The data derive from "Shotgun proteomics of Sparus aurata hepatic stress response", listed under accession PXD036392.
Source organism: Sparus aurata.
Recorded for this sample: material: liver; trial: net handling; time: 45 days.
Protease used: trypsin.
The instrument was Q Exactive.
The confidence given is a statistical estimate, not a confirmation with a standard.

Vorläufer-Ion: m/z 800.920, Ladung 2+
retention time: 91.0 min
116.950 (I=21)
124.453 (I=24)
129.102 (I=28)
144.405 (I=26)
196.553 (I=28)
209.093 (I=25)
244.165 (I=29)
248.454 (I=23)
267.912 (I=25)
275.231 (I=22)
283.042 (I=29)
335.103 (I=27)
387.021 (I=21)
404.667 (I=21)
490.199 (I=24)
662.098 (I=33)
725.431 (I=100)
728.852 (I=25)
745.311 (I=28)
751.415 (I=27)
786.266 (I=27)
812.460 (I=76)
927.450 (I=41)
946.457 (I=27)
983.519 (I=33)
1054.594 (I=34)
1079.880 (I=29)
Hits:
1. SSC[+57.0215]LVELSPPSAVVR 80%
Precursor neutral mass: 1599.825 Da
Explained peaks: 335.10 = b3, 725.43 = y7, 812.46 = y8, 1054.59 = y10